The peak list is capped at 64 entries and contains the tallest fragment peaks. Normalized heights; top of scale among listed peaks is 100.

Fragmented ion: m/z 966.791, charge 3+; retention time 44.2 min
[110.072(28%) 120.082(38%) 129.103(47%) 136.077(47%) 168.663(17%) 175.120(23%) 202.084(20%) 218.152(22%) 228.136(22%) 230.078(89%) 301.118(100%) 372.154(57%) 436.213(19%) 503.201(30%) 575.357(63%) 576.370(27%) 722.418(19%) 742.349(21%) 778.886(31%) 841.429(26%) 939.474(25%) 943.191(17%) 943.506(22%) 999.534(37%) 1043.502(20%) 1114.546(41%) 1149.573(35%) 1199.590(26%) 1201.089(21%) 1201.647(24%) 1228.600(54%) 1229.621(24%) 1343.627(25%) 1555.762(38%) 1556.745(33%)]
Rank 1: NDAAMVAGTHLFDPETNDYNFPFLAK, fairly confident
PTMs: none
Molecular formula: C131H188N32O41S
Share of listed intensity explained: 65%
Cleavages seen: 11 of 25
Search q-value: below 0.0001
Protein match: Molybdopterin molybdenumtransferase (C3Y92_15530, A0A4V0YR49)
Residues: 451-476
Precursor neutral mass: 2897.351 Da
Residues the ladder does not order: N1-D2, V6-F12, P14-N17, Y19-N20, P22-L24, A25-K26
Matched peaks:
- 218.152: y2
- 575.357: y5
- 722.418: y6
- 999.534: y8
- 1114.546: y9
- 1555.762: y13
- 230.078: b2
- 301.118: b3
- 372.154: b4
- 503.201: b5
- 1228.600: b12
- 1343.627: b13
- 129.103: y1-H2O
- 202.084: a2
- 228.136: int(VAG)
- 110.072: H immonium
- 120.082: F immonium
- 136.077: Y immonium

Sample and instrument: Experimental condition: material: cells; genotype: wild type; treatment: electron donor: methanol; dose: 20 mM; medium: sulfate basal medium with cobalt and vitamin B12; time: mid-exponential phase. Digestion was done with trypsin. Instrument: Orbitrap Exploris 480; fragmentation: HCD.